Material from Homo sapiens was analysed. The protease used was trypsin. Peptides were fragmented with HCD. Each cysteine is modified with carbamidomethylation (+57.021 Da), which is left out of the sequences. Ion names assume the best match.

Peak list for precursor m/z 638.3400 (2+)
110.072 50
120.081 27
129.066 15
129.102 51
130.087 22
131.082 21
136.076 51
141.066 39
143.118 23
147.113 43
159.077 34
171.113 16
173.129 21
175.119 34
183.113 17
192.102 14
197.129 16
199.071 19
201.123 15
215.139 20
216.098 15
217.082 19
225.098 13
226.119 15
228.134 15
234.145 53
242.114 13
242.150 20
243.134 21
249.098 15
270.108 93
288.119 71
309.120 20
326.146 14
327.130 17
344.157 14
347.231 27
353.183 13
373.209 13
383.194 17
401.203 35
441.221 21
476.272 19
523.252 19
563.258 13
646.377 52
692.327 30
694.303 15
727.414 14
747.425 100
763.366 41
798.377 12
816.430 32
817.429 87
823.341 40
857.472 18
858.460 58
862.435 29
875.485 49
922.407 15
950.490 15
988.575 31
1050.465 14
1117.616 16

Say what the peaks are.
147.11 [y1 +K], 234.15 [y2 +S], 347.23 [y3 +I], 476.27 [y4 +E], 646.38 [y6 +GL], 747.43 [y7 +T], 875.49 [y8 +Q], 988.58 [y9 +L], 1117.62 [y10 +E], 159.08 [b2 +AS], 288.12 [b3 +E], 401.20 [b4 +L], 129.10 [y1-H2O], 130.09 [y1-NH3], 857.47 [y8-H2O], 858.46 [y8-NH3], 141.07 [b2-H2O], 270.11 [b3-H2O], 383.19 [b4-H2O], 131.08 [a2], 373.21 [a4], 143.12 [internal-GL-CO], 171.11 [internal-GL], 173.13 [internal-IS-CO], 183.11 [internal-IS-H2O], 199.07 [internal-SE-H2O], 201.12 [internal-IS], 215.14 [internal-EL-CO], 217.08 [internal-SE], 242.15 [internal-LQ], 243.13 [internal-EL]

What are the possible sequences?
ASELQTGLEISK
Match confidence: 90%

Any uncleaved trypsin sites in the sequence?
Missed sites: 0.

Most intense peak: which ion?
The ion y7 accounts for m/z 747.425: the last 7 residues (TGLEISK), charge 1+.

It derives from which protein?
Centrosomal protein CEP57L1 (CEP57L1, Q8IYX8), residues 217 to 228.